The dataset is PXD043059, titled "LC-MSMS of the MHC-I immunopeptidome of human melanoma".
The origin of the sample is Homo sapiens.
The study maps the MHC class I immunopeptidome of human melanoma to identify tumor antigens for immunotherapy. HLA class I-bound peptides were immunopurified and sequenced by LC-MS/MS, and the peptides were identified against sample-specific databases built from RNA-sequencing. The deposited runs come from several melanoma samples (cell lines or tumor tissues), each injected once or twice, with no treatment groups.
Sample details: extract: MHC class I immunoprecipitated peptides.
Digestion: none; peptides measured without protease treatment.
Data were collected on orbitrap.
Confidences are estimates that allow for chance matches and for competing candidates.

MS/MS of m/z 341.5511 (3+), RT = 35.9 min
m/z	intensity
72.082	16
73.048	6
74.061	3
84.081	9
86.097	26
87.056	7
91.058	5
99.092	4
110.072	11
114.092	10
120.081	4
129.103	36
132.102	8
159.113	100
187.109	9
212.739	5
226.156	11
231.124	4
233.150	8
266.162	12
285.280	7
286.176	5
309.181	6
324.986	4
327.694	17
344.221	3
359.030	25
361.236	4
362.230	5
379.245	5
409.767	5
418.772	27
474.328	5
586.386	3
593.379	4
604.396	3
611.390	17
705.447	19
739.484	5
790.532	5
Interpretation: SVPKHKLTL
Reliability: near certain
PTMs: none
Chemical formula: C47H83N13O12
Calculated monoisotopic mass: 1021.6284 Da
Share of listed intensity explained: 68%
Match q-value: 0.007
From protein: Ubiquitin carboxyl-terminal hydrolase 4 (USP4, Q13107)
Protein positions: 608-616
Taxon: Homo sapiens
Order not fixed by the main ion series: S1-V2, K6-L7
What each peak is:
132.102  y1+
233.150  y2+
474.328  y4+
611.390  y5+
739.484  y6+
418.772  y7++
187.109  b2+
114.092  y1-H2O+
593.379  y5-H2O+
361.236  y6-H2O++
409.767  y7-H2O++
159.113  a2+
226.156  internal PK
266.162  internal KH
379.245  internal HKL
604.396  internal PKHKL
705.447  internal PKHKLT
72.082  Imm-V
74.061  Imm-T
84.081  Imm-K-NH3
86.097  Imm-L/I
110.072  Imm-H